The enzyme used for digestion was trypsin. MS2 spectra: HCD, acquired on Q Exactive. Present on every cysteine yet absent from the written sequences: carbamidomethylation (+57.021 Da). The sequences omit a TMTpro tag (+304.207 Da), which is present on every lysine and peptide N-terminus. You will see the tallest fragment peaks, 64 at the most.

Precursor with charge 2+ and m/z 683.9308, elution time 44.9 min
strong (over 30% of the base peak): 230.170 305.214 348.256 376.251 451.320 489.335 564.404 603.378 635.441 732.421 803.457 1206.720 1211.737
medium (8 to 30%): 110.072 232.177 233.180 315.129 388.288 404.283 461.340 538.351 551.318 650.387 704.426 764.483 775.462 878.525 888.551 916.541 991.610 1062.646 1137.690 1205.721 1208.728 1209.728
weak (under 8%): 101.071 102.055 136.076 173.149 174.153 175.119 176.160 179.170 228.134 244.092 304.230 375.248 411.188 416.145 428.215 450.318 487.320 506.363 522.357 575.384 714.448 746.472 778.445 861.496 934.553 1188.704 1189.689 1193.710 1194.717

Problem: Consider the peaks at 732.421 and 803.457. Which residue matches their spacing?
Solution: Delta = 71.036; match: alanine (A) (residue mass 71.037).

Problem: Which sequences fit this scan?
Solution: ALNEALK (almost certain)

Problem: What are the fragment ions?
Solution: [(451.32, "y(1)"), (564.40, "y(2)"), (635.44, "y(3)"), (764.48, "y(4)"), (878.53, "y(5)"), (991.61, "y(6)"), (376.25, "b(1)"), (489.34, "b(2)"), (603.38, "b(3)"), (732.42, "b(4)"), (803.46, "b(5)"), (916.54, "b(6)"), (746.47, "y(4)-H2O"), (861.50, "y(5)-NH3"), (348.26, "a(1)"), (461.34, "a(2)"), (575.38, "a(3)"), (704.43, "a(4)"), (775.46, "a(5)"), (888.55, "a(6)"), (228.13, "int. LN"), (244.09, "int. NE"), (315.13, "int. NEA"), (428.22, "int. LNEA"), (102.06, "E immonium"), (305.21, "intact tag")]

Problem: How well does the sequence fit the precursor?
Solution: Theoretical m/z 683.9311; mass error -0.5 ppm.

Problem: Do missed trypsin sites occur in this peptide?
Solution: No.

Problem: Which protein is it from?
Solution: Alanine--tRNA ligase, cytoplasmic (AARS1, P49588), residues 870 to 876.

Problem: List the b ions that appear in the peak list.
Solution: b1, b2, b3, b4, b5 and b6.